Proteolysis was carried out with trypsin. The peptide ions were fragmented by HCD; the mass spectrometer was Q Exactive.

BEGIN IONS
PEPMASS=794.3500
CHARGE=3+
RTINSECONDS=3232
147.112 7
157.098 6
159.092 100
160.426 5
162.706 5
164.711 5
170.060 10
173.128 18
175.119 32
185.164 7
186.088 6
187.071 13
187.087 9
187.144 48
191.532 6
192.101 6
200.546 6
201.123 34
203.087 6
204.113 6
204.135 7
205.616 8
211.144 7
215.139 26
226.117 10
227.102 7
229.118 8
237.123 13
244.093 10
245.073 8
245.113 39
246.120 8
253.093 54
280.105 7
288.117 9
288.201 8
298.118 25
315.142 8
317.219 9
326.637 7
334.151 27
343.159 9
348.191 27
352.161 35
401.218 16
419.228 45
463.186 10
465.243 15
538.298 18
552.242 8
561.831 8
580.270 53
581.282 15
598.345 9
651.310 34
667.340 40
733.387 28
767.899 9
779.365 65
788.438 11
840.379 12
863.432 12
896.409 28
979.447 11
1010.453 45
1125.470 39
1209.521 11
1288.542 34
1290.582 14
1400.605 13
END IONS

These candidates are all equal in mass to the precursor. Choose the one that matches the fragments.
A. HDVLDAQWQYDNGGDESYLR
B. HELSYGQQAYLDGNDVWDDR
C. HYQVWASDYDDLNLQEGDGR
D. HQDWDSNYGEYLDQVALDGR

HDVLDAQWQYDNGGDESYLR, labeled A. Per candidate, the matched b and y ions number 14 for A, 2 for B, 1 for C and 1 for D.

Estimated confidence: 0.99
Labelled peaks: 175.119 y1+ | 288.201 y2+ | 538.298 y4+ | 667.340 y5+ | 896.409 y8+ | 1010.453 y9+ | 1125.470 y10+ | 1288.542 y11+ | 253.093 b2+ | 352.161 b3+ | 465.243 b4+ | 580.270 b5+ | 651.310 b6+ | 779.365 b7+ | 334.151 b3-H2O+ | 187.071 internal DA | 201.123 internal LD-CO | 229.118 internal LD | 159.092 imm W